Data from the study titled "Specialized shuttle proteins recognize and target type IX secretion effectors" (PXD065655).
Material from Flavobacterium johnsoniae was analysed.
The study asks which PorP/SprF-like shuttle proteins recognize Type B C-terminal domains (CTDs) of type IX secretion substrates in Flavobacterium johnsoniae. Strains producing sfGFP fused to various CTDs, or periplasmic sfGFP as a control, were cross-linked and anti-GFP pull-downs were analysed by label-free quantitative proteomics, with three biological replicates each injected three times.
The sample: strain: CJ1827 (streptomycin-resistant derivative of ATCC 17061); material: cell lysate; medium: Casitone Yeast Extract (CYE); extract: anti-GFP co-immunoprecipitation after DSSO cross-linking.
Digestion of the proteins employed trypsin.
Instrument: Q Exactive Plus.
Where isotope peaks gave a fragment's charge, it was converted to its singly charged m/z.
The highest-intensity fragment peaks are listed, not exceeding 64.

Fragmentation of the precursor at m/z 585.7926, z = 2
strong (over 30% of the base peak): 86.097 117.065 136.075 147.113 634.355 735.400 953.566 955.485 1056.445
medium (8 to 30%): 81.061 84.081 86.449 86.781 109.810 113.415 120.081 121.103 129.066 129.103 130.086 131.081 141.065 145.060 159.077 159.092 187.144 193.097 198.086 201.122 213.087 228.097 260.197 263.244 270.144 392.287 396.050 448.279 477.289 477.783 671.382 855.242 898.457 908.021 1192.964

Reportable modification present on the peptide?
None.

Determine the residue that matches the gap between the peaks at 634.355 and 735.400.
The gap equals 101.045 and corresponds to threonine (T), which has a residue mass of 101.048.

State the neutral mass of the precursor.
By the relation M = (m/z − 1.00728) × 2, M is 1169.571 Da.

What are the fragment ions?
735.400 y6
86.097 immonium L/I
136.075 immonium Y
955.485 y8
634.355 y5
147.113 y1
117.065 a2
84.081 immonium K-NH3
129.103 y1-H2O
198.086 b3-H2O
898.457 y7
448.279 y4
145.060 b2
260.197 y2
159.077 internal SA
129.066 internal AG
159.092 immonium W
130.086 y1-NH3
141.065 internal SA-H2O
131.081 internal SA-CO

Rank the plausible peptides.
GSAGYTWSTLK
Match confidence: near certain

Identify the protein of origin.
Lipoprotein (SAMN05444388_105190, A0A1M5P0G1), residues 48 to 58.

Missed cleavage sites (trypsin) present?
Count: 0.

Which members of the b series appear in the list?
b2.